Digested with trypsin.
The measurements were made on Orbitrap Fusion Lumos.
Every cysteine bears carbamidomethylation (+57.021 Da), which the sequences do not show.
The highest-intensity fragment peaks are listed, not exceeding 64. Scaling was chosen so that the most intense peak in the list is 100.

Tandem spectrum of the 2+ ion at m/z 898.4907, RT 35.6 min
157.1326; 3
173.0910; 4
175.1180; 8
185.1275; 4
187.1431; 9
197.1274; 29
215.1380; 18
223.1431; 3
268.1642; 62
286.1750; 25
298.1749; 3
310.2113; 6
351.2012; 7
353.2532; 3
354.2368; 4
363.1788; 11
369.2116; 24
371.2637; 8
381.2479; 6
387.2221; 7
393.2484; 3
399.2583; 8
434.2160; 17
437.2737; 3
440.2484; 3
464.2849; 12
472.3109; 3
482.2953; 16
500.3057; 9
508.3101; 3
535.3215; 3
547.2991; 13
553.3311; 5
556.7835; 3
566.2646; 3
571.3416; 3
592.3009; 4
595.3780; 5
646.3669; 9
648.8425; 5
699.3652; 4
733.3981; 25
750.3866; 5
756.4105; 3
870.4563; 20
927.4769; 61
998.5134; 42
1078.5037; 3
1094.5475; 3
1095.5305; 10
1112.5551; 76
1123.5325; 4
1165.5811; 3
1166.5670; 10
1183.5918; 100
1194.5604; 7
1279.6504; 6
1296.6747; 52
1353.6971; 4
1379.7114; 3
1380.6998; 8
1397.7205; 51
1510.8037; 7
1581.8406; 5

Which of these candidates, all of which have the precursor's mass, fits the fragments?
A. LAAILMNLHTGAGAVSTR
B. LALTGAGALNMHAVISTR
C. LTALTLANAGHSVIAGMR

It is C, LTALTLANAGHSVIAGMR. Number of matched b and y ions: 3 for A, 5 for B and 23 for C.

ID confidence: near certain
Fragment matches: {"1183.5918": "y12", "1112.5551": "y11", "268.1642": "b3-18", "927.4769": "y9", "1296.6747": "y13", "1397.7205": "y14", "998.5134": "y10", "197.1274": "b2-18", "733.3981": "y7", "286.1750": "b3", "870.4563": "y8", "215.1380": "b2", "434.2160": "y4", "482.2953": "b5-18", "547.2991": "y5", "363.1788": "y3", "1095.5305": "y11-17", "1166.5670": "y12-17", "187.1431": "a2", "646.3669": "y6", "500.3057": "b5", "175.1180": "y1", "1380.6998": "y14-17", "399.2583": "b4", "371.2637": "a4", "387.2221": "internal TALT", "1510.8037": "y15", "1279.6504": "y13-17", "381.2479": "b4-18", "648.8425": "y13(2+)", "1581.8406": "y16", "595.3780": "b6-18", "592.3009": "y12(2+)", "173.0910": "internal TA", "699.3652": "y14(2+)", "185.1275": "internal AL", "1379.7114": "y14-18", "556.7835": "y11(2+)", "157.1326": "internal AL-28", "1094.5475": "y11-18", "1165.5811": "y12-18", "472.3109": "a5"}